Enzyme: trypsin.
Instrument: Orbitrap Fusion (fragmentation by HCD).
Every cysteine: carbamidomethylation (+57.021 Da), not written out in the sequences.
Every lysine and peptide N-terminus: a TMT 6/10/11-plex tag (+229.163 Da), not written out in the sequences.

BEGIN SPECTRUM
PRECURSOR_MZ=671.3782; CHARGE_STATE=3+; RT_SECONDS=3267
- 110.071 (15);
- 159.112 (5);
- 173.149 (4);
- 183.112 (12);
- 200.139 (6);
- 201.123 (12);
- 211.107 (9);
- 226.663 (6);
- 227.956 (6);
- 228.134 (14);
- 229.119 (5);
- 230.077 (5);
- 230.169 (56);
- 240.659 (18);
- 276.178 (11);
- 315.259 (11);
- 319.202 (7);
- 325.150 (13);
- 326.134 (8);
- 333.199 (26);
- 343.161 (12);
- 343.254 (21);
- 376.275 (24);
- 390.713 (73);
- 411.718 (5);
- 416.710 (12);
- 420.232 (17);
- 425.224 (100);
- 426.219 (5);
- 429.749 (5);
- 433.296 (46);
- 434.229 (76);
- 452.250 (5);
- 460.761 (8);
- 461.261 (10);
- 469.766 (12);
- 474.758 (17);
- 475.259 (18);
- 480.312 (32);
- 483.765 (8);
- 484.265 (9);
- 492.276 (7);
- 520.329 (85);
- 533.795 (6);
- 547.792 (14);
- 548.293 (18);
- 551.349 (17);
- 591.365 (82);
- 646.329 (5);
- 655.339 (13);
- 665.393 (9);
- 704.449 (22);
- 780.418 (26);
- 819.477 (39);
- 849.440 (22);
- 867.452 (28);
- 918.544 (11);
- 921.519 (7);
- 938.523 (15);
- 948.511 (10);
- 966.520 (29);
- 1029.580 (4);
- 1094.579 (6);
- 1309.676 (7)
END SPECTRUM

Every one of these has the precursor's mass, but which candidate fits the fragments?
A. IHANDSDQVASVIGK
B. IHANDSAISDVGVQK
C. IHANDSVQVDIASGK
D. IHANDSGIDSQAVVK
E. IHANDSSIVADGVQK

Select C (IHANDSVQVDIASGK).

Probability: 0.99
Fragment assignments:
- 110.071: immonium H
- 200.139: int. VQ-CO
- 201.123: int. DI-CO
- 228.134: int. VQ
- 229.119: int. DI
- 230.077: int. ND
- 230.169: cleaved tag
- 240.659: b2++
- 276.178: b3++
- 315.259: a1+
- 333.199: b4++
- 343.161: int. QVD
- 343.254: b1+
- 376.275: y1+
- 390.713: b5++
- 425.224: b6-H2O++
- 433.296: y2+
- 434.229: b6++
- 474.758: b7-H2O++
- 475.259: b7-H2O++ iso1
- 480.312: b2+
- 483.765: b7++
- 484.265: b7++ iso1
- 520.329: y3+
- 547.792: b8++
- 548.293: b8++ iso1
- 551.349: b3+
- 591.365: y4+
- 646.329: b10-NH3++
- 665.393: b4+
- 704.449: y5+
- 780.418: b5+
- 819.477: y6+
- 849.440: b6-H2O+
- 867.452: b6+
- 918.544: y7+
- 938.523: a7+
- 948.511: b7-H2O+
- 966.520: b7+
- 1029.580: y8-NH3+
- 1094.579: b8+